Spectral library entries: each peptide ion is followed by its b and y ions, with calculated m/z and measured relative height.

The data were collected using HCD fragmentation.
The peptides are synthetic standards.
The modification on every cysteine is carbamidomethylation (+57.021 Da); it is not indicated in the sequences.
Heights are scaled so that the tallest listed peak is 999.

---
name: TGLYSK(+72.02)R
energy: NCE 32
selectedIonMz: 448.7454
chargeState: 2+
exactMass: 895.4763
mz: [159.08, 175.12, 272.16, 313.17, 369.71, 375.24, 462.27, 522.26, 625.33, 738.41, 795.44]
int: [355, 204, 206, 74, 31, 51, 529, 3, 999, 275, 191]
annotation: ["b2", "y1", "b3", "y4^2", "y5^2", "y2", "y3", "b5", "y4", "y5", "y6"]

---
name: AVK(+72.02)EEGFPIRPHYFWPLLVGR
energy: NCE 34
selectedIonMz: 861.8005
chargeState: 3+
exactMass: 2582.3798
mz: [171.11, 175.12, 232.14, 331.21, 371.23, 444.29, 500.27, 654.43, 770.93, 833.40, 840.51, 872.45, 876.00, 949.53, 978.04, 987.58, 1042.57, 1107.09, 1150.64, 1199.64, 1207.14, 1384.75]
int: [166, 404, 75, 51, 442, 60, 104, 414, 108, 46, 184, 41, 779, 124, 744, 155, 789, 999, 149, 120, 623, 316]
annotation: ["b2", "y1", "y2", "y3", "b3", "y4", "b4", "y6", "y12^2", "b7", "y7", "b14^2", "y14^2", "y15^2", "y16^2", "y8", "y17^2", "y18^2", "y9", "b10", "y19^2", "y11"]

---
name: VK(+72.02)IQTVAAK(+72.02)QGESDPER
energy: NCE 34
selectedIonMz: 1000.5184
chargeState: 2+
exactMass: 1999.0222
mz: [175.12, 300.19, 401.21, 413.28, 442.27, 516.24, 603.27, 642.38, 789.34, 917.40, 1117.51, 1188.55, 1259.59, 1358.65, 1459.70, 1587.76, 1700.84]
int: [174, 706, 999, 198, 104, 83, 95, 39, 167, 169, 161, 260, 543, 187, 238, 165, 189]
annotation: ["y1", "b2", "y3", "b3", "b8^2", "y4", "y5", "b5", "y7", "y8", "y9", "y10", "y11", "y12", "y13", "y14", "y15"]

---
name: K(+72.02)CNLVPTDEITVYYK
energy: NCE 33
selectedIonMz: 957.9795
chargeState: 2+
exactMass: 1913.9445
mz: [147.11, 310.18, 473.24, 572.31, 673.36, 786.44, 915.48, 1131.56, 1228.61, 1327.68, 1554.81]
int: [109, 81, 190, 81, 181, 40, 37, 62, 999, 158, 55]
annotation: ["y1", "y2", "y3", "y4", "y5", "y6", "y7", "y9", "y10", "y11", "y13"]

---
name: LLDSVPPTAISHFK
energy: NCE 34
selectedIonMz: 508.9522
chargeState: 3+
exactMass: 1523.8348
mz: [147.11, 227.18, 294.18, 316.18, 342.20, 429.23, 431.24, 450.75, 499.28, 518.27, 528.30, 631.36, 702.39, 823.46, 900.49, 997.55]
int: [277, 239, 110, 49, 49, 22, 66, 188, 999, 170, 37, 78, 147, 17, 368, 504]
annotation: ["y1", "b2", "y2", "y5^2", "b3", "b4", "y3", "y8^2", "y9^2", "y4", "b5", "y5", "y6", "b8", "y8", "y9"]